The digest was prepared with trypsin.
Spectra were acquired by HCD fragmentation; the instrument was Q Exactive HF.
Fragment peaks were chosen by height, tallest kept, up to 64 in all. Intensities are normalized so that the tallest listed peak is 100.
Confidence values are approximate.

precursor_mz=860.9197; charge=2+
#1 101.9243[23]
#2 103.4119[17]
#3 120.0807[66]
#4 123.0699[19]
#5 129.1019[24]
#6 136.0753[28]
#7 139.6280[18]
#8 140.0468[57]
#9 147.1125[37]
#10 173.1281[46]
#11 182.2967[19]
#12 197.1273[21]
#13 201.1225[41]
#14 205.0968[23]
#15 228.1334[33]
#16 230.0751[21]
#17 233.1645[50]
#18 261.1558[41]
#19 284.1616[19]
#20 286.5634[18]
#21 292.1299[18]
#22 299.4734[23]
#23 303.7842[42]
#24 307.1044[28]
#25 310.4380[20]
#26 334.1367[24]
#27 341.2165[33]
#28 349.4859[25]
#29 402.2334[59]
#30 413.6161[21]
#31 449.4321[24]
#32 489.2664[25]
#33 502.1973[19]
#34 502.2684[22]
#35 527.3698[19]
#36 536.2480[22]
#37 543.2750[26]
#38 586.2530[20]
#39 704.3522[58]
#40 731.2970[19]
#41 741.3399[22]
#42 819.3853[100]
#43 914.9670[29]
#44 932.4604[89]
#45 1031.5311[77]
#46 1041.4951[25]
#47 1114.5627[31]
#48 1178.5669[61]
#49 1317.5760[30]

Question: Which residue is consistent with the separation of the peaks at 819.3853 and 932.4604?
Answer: Observed difference: 113.0751. Matching residue: leucine or isoleucine (L/I). Residue mass: 113.0841.

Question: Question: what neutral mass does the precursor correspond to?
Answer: (m/z − 1.00728) × 2 = 1719.825 Da.

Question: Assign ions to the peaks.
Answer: {"y1-H2O": 129.1019, "y1": 147.1125, "a2": 173.1281, "b2": 201.1225, "int(N(+0.98)GG)": 230.0751, "y4": 402.2334, "y5": 489.2664, "b5": 543.2750, "y8": 704.3522, "y9": 819.3853, "y10": 932.4604, "y11": 1031.5311, "y12-CH4SO": 1114.5627, "y12": 1178.5669}

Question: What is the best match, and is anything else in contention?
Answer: SLDNLM(+15.99)VIN(+0.98)GGTSPASK
Match confidence: confident, 99%

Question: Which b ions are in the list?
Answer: b2 and b5.

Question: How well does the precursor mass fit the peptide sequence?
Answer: Taking 860.9247 as the calculated m/z, the error equals -5.8 ppm.

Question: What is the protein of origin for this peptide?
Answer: Phosphatidylinositol-binding clathrin assembly protein LAP-like (LOC116291322, A0A6P8HNZ9, Actinia tenebrosa), residues 523 to 539.